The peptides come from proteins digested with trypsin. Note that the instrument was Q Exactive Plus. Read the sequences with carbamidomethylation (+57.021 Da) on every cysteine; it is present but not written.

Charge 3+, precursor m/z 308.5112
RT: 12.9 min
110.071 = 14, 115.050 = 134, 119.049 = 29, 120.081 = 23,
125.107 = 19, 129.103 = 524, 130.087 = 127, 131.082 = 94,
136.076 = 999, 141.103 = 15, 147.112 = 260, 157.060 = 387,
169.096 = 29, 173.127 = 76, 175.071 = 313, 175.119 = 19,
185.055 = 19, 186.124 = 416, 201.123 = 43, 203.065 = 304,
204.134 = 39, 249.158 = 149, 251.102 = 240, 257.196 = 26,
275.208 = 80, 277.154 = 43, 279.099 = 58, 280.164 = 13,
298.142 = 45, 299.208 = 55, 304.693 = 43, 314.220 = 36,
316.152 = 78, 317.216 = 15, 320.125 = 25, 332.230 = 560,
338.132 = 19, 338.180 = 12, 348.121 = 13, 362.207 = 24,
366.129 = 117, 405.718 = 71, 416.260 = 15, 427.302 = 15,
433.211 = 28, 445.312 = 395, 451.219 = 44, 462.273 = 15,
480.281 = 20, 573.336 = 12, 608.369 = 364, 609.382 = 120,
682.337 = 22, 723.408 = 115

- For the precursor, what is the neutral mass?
  In daltons, 922.512, from (m/z − 1.00728) × 3.

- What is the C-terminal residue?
  Residue: lysine (K).

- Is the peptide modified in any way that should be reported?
  No, nothing to report.

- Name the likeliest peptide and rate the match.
  #1 LSDYIGKK [99%]

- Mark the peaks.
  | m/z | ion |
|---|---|
| 129.103 | y(1)-H2O+ |
| 130.087 | y(1)-NH3+ |
| 136.076 | Y immonium |
| 147.112 | y(1)+ |
| 173.127 | a(2)+ |
| 175.071 | int SD-CO |
| 185.055 | int SD-H2O |
| 186.124 | int GK |
| 201.123 | b(2)+ |
| 203.065 | int SD |
| 249.158 | int YI-CO |
| 251.102 | int DY-CO |
| 257.196 | y(2)-H2O+ |
| 275.208 | y(2)+ |
| 277.154 | int YI |
| 279.099 | int DY |
| 298.142 | b(3)-H2O+ |
| 299.208 | int IGK |
| 304.693 | y(5)++ |
| 314.220 | y(3)-H2O+ |
| 316.152 | b(3)+ |
| 332.230 | y(3)+ |
| 348.121 | int SDY-H2O |
| 362.207 | y(6)++ |
| 366.129 | int SDY |
| 405.718 | y(7)++ |
| 427.302 | y(4)-H2O+ |
| 445.312 | y(4)+ |
| 462.273 | int YIGK |
| 608.369 | y(5)+ |
| 723.408 | y(6)+ |

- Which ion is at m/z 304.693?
  That's y(5)++ at m/z 304.693, in other words the last 5 residues (YIGKK), charge 2+.

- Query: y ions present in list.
  y1, y2, y3, y4, y5, y6 and y7.